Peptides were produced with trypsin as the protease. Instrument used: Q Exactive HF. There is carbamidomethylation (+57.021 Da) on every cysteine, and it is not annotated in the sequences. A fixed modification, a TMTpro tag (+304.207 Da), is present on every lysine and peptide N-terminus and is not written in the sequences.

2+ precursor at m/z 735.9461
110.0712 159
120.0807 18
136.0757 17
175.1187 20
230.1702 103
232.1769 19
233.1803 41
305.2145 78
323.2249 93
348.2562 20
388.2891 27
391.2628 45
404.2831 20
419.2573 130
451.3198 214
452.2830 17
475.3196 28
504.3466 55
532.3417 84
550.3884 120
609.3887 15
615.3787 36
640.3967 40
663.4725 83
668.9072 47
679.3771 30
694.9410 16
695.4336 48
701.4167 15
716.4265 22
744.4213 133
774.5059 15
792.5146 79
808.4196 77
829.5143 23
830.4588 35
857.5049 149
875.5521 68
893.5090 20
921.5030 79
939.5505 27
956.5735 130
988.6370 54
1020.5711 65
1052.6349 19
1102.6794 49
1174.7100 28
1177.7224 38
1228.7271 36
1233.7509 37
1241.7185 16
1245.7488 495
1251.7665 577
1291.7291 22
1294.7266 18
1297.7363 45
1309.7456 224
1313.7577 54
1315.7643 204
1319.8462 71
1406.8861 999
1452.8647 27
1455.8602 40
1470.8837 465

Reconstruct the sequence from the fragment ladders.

Precursor at m/z 735.9461 and 2+, hence neutral mass 1469.878 Da.

y series read C-terminus first; origin at water plus a proton (19.018):
y1 451.3198: +432.3020 = K(+304.21)
y2 550.3884: +99.0686 = V
y3 663.4725: +113.0841 = L/I
y4 792.5146: +129.0421 = E
y5 939.5505: +147.0359 = M(+15.99)
y6 1052.6349: +113.0844 = L/I
Last y ion to MH+: 418.25 = N with the terminal +304.21

b-ion series, N-terminus onward, starting at 1.007 (a proton):
b1 419.2573: +418.2500 = N with the terminal +304.21
b2 532.3417: +113.0844 = L/I
b3 679.3771: +147.0354 = M(+15.99)
b4 808.4196: +129.0425 = E
b5 921.5030: +113.0834 = L/I
b6 1020.5711: +99.0681 = V
How far from the last b ion to MH+ minus water? 432.30 = K(+304.21)

Matched to NLM(ox)EIVK, 1469.877 Da calc. Note that the steps do not separate L from I.

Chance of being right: 99%
Assignments: parent = 1470.8837; y1 = 451.3198; b5-CH4SO = 857.5049; b4-CH4SO = 744.4213; b6-CH4SO = 956.5735; b1 = 419.2573; y2 = 550.3884; b2 = 532.3417; y3 = 663.4725; b5 = 921.5030; y4 = 792.5146; whole tag = 305.2145; b4 = 808.4196; y5-CH4SO = 875.5521; b6 = 1020.5711; a2 = 504.3466; y6-CH4SO = 988.6370; a1 = 391.2628; b3-CH4SO = 615.3787; b3 = 679.3771; y5 = 939.5505; a5 = 893.5090; y6 = 1052.6349; y4-H2O = 774.5059